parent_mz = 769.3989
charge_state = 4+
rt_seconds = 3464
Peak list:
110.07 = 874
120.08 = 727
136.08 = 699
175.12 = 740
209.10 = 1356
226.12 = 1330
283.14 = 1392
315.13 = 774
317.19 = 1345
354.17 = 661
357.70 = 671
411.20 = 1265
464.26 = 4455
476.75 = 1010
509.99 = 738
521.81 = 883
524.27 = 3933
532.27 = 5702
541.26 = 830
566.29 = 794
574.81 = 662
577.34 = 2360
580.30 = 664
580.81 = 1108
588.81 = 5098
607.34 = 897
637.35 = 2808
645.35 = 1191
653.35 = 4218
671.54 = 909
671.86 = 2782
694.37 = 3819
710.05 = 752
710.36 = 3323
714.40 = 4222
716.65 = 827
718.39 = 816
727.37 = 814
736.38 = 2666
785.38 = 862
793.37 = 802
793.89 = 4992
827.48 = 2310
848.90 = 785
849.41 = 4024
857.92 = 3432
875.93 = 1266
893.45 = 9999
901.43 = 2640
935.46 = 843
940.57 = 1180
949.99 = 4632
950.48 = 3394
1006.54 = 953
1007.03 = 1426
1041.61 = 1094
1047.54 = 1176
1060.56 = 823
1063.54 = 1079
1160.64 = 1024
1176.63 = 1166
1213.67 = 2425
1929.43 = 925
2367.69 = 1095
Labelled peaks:
- y1 +R, 175.12
- y3 +AA, 317.19
- y4 +F, 464.26
- y5 +L, 577.34
- y6 +H, 714.40
- y6^2+, 357.70
- y7 +L, 827.48
- y8 +L, 940.57
- y9 +T, 1041.61
- y11 +GD, 1213.67
- y11^2+, 607.34
- y12^2+ +E, 671.86
- y13^2+ +E, 736.38
- y14^2+ +D, 793.89
- y15^2+ +Q, 857.92
- y16^2+ +A, 893.45
- y17^2+ +L, 949.99
- y18^2+ +L, 1006.54
- b2 +AH, 209.10
- b6, 653.35
- b7 +G, 710.36
- b9 +PQ, 935.46
- b10 +Q, 1063.54
- b10^2+, 532.27
- b11 +L, 1176.63
- b11^2+, 588.81
- b12^2+ +L, 645.35
- y13-H2O^2+, 727.37
- y14-NH3^2+, 785.38
- y15-H2O^2+, 848.90
- y15-NH3^2+, 849.41
- b11-NH3^2+, 580.30
- PQ internal, 226.12
- GPQ internal, 283.14
- AQD internal, 315.13
- PQQ internal, 354.17
- GPQQ internal, 411.20
- immonium H, 110.07
- immonium F, 120.08
- y18^2+ isotope, 1007.03
Best candidate: AHM(ox)LALGPQQLLAQDEEGDTLLHLFAAR (secure)
Modified residues: oxidation on M3 | Elemental formula: C135H216N38O42S | Theoretical neutral mass: 3073.5655 Da | Error: +0.3 ppm | Backbone bonds with an ion: 20 of 27 | From protein: NF-kappa-B inhibitor delta (NFKBID, Q8NI38) | Neutral mass: 3073.566 Da

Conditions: The sample under study is from Homo sapiens. The sample was digested using trypsin. Fragmentation mode: HCD.